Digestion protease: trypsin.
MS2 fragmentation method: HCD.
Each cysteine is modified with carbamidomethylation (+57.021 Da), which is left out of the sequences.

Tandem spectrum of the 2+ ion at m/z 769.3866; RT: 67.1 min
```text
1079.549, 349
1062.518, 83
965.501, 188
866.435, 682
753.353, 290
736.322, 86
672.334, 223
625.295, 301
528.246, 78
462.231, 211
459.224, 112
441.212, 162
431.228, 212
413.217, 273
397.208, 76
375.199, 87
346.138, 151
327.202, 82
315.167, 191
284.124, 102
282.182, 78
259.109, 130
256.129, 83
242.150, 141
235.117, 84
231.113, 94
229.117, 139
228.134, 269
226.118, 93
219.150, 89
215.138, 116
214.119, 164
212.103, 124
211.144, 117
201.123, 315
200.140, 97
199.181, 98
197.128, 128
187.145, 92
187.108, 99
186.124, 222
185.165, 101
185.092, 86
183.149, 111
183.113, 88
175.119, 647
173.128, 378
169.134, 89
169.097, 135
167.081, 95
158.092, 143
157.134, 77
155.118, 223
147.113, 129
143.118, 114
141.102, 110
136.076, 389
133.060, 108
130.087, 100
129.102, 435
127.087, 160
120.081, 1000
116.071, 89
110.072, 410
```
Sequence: [Gln->pyro-Glu]-QFSINVLQYSAER
Confidence in the match: firm, 99%
Elemental formula: C69H104N18O22; Monoisotopic mass: 1536.7573 Da; Error: +0.9 ppm; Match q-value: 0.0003; Measured neutral mass: 1536.759 Da; Residues the ladder does not order: Q1-F2, A11-E12
Peak identities:
120.081,Imm-F
866.435,y7
175.119,y1
136.076,Imm-Y
173.128,internal SI-CO
1079.549,y9
201.123,internal SI
625.295,y5
753.353,y6
228.134,internal IN
672.334,b6
186.124,internal NV-CO
431.228,a4
462.231,y4
315.167,internal SIN
965.501,y8
214.119,internal NV
441.212,b4-H2O
346.138,b3
158.092,y1-NH3
242.150,internal LQ
259.109,b2
459.224,b4
200.140,internal IN-CO
231.113,a2
183.113,internal SI-H2O
375.199,y3
736.322,y6-NH3
1062.518,y9-NH3
327.202,internal INV